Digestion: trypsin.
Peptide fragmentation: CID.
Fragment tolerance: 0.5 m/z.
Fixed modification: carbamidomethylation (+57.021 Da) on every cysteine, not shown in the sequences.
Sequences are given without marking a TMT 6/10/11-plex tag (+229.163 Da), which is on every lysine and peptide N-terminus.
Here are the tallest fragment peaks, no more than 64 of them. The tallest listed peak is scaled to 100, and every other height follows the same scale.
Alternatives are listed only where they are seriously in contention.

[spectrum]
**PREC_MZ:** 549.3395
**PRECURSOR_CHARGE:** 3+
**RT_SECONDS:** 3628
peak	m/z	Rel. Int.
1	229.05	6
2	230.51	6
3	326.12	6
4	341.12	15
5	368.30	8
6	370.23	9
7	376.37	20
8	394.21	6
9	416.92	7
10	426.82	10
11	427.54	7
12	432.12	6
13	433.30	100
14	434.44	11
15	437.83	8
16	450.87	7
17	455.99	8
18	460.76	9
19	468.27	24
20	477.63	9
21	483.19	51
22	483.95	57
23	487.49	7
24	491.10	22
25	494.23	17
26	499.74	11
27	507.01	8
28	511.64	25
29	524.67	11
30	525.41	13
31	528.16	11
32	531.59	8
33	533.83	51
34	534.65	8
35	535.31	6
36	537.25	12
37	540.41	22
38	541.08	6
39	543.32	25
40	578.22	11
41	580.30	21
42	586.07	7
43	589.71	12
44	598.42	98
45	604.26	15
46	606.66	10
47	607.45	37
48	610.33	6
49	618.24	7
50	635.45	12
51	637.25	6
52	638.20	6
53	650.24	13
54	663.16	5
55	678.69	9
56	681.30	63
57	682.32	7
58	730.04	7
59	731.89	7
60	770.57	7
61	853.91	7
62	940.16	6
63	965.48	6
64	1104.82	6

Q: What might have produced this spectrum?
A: PAIVQNITFGK
Est. probability: 0.99
Next best: none

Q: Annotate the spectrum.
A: 376.37 y1 | 433.30 y2 | 580.30 y3 | 681.30 y4 | 341.12 y4++ | 610.33 b4 | 426.82 b6++ | 965.48 b7 | 533.83 b8++ | 607.45 b9++ | 598.42 b9-H2O++ | 370.23 a2 or b5++ | 483.19 b7++ or a3 | 543.32 precursor-H2O+++ | 434.44 y2 M+1 | 682.32 y4 M+1

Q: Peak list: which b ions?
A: b4, b6, b7, b8 and b9.

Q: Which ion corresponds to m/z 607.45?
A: The signal at m/z 607.45 is annotated b9++: the first 9 residues (PAIVQNITF), charge 2+.

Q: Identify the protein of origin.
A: Muskelin (MKLN1, Q9UL63), residues 65 to 75.

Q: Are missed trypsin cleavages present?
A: No missed sites.